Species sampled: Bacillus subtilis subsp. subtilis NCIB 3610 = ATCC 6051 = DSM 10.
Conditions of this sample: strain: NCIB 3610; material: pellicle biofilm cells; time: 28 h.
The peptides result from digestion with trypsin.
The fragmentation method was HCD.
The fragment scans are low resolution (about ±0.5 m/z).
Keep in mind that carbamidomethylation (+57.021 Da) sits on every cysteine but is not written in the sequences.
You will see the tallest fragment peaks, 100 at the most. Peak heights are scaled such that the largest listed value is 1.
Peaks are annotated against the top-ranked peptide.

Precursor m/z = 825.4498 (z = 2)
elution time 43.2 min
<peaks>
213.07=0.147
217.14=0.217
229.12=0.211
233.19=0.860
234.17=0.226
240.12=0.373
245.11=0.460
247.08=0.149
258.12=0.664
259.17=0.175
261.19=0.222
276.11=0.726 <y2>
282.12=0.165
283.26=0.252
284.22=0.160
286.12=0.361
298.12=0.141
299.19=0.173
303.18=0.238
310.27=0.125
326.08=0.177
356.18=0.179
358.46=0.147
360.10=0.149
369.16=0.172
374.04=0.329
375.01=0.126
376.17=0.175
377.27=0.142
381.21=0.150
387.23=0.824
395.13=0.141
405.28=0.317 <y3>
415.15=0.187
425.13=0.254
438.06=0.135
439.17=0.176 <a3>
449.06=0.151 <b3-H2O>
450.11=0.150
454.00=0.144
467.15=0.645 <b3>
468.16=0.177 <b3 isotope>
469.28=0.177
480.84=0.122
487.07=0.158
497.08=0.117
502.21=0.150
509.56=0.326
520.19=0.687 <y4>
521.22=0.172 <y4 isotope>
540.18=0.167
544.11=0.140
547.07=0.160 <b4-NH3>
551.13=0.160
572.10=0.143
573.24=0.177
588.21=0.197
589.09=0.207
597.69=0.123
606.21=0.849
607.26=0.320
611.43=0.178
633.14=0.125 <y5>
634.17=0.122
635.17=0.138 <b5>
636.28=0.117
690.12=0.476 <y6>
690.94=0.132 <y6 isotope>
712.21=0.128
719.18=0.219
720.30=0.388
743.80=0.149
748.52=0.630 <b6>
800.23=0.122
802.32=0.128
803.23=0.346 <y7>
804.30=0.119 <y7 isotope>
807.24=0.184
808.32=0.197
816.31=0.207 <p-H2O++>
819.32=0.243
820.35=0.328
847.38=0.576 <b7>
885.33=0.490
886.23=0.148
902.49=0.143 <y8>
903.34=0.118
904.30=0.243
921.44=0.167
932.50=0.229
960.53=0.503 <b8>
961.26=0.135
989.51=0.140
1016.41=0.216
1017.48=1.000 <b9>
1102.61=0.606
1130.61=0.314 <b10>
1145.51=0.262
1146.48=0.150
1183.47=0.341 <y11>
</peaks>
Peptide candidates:
  FYRPAIVLGIDEEK - very high
Modifications: none
Precursor error: +1.6 ppm
Cleavages seen: 9 of 13
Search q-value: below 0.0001
Protein's organism: Bacillus subtilis
Residues the ladder does not order: F1-R3, P4-A5, E13-K14